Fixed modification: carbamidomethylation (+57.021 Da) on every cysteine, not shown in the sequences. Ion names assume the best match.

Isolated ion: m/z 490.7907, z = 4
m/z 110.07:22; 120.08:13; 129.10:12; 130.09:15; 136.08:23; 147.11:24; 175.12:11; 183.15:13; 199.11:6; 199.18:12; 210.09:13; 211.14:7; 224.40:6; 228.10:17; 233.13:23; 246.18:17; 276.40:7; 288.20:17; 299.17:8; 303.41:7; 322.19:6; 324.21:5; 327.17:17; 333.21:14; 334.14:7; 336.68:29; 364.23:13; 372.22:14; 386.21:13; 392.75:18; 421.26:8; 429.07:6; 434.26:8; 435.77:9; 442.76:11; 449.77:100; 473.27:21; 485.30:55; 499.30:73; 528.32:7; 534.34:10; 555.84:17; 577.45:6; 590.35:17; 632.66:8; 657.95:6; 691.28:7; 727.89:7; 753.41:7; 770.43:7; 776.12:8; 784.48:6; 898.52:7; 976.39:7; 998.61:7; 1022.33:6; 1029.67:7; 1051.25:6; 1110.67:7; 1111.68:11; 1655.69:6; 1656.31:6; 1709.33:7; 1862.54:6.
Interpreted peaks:
110.07 → H immonium
129.10 → y1-H2O
130.09 → y1-NH3
136.08 → Y immonium
147.11 → y1
183.15 → LP-CO internal
199.18 → a2
211.14 → LP internal
246.18 → y2
333.21 → y3
364.23 → b3
392.75 → b7²⁺
421.26 → b4
434.26 → y4
449.77 → b8²⁺
473.27 → y5-H2O
499.30 → b9²⁺
534.34 → b5
555.84 → b10²⁺
590.35 → y6
753.41 → y7
784.48 → b7
898.52 → b8
1110.67 → b10
Peptide call: LLHGLIHNVLPYVGTSVK (99%)
Elemental formula: C92H150N24O23; Calculated monoisotopic mass: 1959.1306 Da; Precursor error: +1.6 ppm; Share of listed intensity explained: 53%; Cleavages seen: 13 of 17; Observed mass: 1959.134 Da; Residues whose order the peaks leave open: L1-H3, I6-H7, V13-G14

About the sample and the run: Recorded for this sample: run type: standard. Dissociation method: HCD. No biological sample was used; the peptides were synthesised.